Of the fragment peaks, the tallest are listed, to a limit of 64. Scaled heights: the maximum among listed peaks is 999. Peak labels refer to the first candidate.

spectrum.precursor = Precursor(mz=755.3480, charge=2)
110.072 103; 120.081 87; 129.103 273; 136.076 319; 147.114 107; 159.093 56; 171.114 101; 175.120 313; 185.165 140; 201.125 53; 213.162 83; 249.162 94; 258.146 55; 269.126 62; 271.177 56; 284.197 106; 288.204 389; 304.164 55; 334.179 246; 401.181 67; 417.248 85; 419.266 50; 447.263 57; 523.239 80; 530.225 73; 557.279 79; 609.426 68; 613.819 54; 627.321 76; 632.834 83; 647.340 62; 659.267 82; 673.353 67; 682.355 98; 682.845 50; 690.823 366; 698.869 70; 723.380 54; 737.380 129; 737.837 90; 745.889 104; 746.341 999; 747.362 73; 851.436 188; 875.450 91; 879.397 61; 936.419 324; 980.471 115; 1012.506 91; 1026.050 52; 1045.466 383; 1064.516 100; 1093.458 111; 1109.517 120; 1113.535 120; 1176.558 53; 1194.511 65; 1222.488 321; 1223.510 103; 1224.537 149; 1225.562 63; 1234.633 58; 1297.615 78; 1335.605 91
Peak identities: {"175.120": "y1 +R", "288.204": "y2 +L", "417.248": "y3 +E", "647.340": "y5 +TE", "851.436": "y7 +GF", "980.471": "y8 +E", "1109.517": "y9 +E", "1224.537": "y10 +D", "690.823": "y11++ +R", "401.181": "b3 +ERD", "530.225": "b4 +E", "659.267": "b5 +E", "1093.458": "b9", "1222.488": "b10 +E", "271.177": "y2-NH3", "269.126": "b2-NH3", "746.341": "precursor-H2O++", "120.081": "imm(F)"}
Plausible peptides:
1. ERDEEGFTEELR | high, 99%
Calculated mass: 1508.6743 Da
Precursor mass error: +4.7 ppm
Intensity explained: 43%
Bonds covered: 9 of 11
From protein: DUF4412 domain-containing protein (Dvul_2378, A0A0H3AAN7)
Residues: 166-177
Taxon: Nitratidesulfovibrio vulgaris
Precursor neutral mass: 1508.681 Da
Residues whose order the peaks leave open: G6-F7, T8-E9

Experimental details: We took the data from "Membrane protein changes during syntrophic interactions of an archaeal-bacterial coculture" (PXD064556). The study covers Nitratidesulfovibrio vulgaris str. Hildenborough and Methanococcus maripaludis S2. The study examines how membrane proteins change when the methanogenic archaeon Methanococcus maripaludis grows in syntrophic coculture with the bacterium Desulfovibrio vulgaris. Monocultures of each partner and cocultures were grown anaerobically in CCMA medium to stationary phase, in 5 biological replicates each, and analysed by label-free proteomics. Protease for the digest: trypsin. Instrument and fragmentation method: Orbitrap Exploris 480, HCD.